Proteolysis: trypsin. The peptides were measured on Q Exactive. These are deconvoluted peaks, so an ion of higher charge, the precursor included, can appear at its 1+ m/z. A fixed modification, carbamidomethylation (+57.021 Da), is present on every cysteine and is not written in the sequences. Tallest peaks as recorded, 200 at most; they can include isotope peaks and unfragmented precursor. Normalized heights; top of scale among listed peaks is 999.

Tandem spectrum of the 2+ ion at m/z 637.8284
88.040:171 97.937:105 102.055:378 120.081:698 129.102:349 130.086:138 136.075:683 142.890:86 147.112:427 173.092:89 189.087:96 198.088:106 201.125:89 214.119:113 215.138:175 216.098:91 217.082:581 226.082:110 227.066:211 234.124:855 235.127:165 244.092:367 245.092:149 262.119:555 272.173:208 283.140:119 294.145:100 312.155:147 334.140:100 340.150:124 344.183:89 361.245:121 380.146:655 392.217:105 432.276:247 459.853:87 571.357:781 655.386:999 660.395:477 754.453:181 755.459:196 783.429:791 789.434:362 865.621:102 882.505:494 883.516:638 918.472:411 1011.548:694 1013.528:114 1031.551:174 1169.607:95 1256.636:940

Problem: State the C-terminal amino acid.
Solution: Lysine, written K.

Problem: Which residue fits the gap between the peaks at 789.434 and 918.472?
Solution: A gap of 129.038 fits glutamate (E), residue mass 129.043.

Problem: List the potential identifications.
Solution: QDIEELDATLK
Probability correct: 99%
Other candidates: none in contention

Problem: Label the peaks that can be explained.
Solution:
y1: 147.112
y3: 361.245
y4: 432.276
y6: 660.395
y7: 789.434
y8: 918.472
y9: 1031.551
b2: 244.092
y1-H2O: 129.102
y1-NH3: 130.086
b2-H2O: 226.082
b2-NH3: 227.066
b3-NH3: 340.150
a2: 216.098
D immonium: 88.040
E immonium: 102.055

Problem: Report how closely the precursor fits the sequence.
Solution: The calculated value is m/z 637.8274, and the resulting error is +1.6 ppm.

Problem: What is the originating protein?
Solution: Myosin motor domain-containing protein (NEMVEDRAFT_v1g60683, A7RUF8), residues 234 to 244.

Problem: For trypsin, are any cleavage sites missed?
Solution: None were missed.